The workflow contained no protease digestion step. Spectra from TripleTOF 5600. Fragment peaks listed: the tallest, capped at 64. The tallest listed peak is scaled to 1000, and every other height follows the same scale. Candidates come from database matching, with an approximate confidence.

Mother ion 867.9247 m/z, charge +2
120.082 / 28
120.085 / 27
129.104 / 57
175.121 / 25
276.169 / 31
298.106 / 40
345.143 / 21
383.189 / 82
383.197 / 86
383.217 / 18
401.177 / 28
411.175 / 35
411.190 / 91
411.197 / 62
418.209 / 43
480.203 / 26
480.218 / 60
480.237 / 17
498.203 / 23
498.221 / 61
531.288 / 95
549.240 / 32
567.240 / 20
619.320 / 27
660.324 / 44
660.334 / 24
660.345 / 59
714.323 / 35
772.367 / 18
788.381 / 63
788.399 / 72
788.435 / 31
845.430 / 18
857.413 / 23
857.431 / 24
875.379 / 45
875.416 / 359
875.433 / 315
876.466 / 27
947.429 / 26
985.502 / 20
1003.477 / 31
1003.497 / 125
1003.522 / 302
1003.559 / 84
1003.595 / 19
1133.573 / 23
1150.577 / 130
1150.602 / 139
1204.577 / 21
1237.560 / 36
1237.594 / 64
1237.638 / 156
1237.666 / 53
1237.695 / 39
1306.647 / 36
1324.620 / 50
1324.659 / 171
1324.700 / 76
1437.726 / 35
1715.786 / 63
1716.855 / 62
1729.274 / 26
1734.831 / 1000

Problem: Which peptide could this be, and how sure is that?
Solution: [Gln->pyro-Glu]-QADLSSFKSQELNER
Reliability: almost certain, 99%
Other contenders: none in contention

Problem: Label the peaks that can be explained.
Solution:
120.082 imm(F)
175.121 y1+
298.106 b3+
345.143 int(SQE)
383.197 a4+
401.177 y3-NH3+
411.190 b4+
418.209 y3+
480.203 b5-H2O+
498.221 b5+
531.288 y4+
567.240 b6-H2O+
619.320 y10++
660.334 y5+
714.323 b7-H2O+
772.367 b14-NH3++
788.381 y6+
857.413 y7-H2O+
875.416 y7+
947.429 b9+
985.502 y8-H2O+
1003.522 y8+
1133.573 y9-NH3+
1150.577 y9+
1204.577 b11+
1237.638 y10+
1306.647 y11-H2O+
1324.659 y11+
1437.726 y12+
1734.831 precursor+

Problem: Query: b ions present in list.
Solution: b3, b4, b5, b9 and b11.

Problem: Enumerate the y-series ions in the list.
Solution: y1, y3, y4, y5, y6, y7, y8, y9, y10, y11 and y12.

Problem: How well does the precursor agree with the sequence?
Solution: With a calculated m/z of 867.9183, the error comes to +7.4 ppm.